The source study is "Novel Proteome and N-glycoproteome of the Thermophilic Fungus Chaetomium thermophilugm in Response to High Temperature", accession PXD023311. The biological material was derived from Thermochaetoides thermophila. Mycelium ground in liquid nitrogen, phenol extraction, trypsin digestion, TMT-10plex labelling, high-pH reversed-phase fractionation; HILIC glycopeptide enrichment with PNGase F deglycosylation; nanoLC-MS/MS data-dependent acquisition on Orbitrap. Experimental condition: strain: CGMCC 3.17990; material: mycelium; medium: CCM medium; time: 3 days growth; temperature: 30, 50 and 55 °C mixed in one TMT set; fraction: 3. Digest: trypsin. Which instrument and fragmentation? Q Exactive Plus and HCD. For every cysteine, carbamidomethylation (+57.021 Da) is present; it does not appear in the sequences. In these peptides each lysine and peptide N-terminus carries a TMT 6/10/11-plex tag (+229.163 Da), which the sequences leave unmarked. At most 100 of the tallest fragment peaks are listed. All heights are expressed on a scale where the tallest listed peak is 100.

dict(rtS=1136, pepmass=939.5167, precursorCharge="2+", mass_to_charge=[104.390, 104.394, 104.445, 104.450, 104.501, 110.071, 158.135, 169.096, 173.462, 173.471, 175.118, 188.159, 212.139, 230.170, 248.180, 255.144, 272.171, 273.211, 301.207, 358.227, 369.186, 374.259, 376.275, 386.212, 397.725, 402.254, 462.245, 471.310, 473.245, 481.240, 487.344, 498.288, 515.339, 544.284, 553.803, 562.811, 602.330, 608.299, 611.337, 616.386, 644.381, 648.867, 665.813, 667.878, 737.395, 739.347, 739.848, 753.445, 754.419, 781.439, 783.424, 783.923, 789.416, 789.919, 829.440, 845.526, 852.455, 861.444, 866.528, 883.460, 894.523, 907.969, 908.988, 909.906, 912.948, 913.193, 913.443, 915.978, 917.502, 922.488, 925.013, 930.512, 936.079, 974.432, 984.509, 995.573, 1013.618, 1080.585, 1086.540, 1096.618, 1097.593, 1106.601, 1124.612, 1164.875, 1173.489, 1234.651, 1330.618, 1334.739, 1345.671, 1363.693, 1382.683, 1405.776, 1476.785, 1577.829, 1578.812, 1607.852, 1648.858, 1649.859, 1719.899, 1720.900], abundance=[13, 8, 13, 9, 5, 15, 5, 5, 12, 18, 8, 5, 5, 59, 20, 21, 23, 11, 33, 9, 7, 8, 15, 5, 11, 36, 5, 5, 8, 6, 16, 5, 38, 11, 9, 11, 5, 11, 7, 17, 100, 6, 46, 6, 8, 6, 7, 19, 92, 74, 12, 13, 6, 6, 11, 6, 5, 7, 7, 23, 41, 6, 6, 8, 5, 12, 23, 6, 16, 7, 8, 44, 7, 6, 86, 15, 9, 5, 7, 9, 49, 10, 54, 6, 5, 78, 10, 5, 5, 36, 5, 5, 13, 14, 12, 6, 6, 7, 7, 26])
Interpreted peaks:
175.118,y1 +R
272.171,y2 +P
386.212,y3 +N
473.245,y4 +S
544.284,y5 +A
754.419,y7 +PL
883.460,y8 +E
984.509,y9 +T
1097.593,y10 +I
1234.651,y11 +H
1363.693,y12 +E
1476.785,y13 +L
1577.829,y14 +T
789.416,y14++
301.207,b1 +A
402.254,b2 +T
515.339,b3 +L
644.381,b4 +E
781.439,b5 +H
894.523,b6 +I
995.573,b7 +T
498.288,b7++
1124.612,b8 +E
562.811,b8++
611.337,b9++ +P
1334.739,b10 +L
667.878,b10++
1405.776,b11 +A
852.455,b14++ +SNP
255.144,y2-NH3
369.186,y3-NH3
737.395,y7-NH3
1345.671,y12-H2O
1106.601,b8-H2O
553.803,b8-H2O++
602.330,b9-H2O++
273.211,a1
374.259,a2
487.344,a3
616.386,a4
753.445,a5
866.528,a6
1096.618,a8
930.512,parent-H2O++
481.240,int(TLEH)
110.071,imm H
230.170,cleaved tag
789.919,y14++ isotope
Rank 1: ATLEHITEPLASNPR
Posterior probability: 99%
PTMs: only the fixed ones; Chemical formula: C79[13C]4H137N22[15N]O26; Calculated monoisotopic mass: 1877.0210 Da; Precursor error: -1.1 ppm; Share of listed intensity explained: 70%; Bond coverage: 14 of 14; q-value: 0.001; Protein: Carboxylic ester hydrolase (CTHT_0019650, G0S349); Position in protein: 19-33; Peptide ends: one end was not made by the enzyme; Order not fixed by the main ion series: none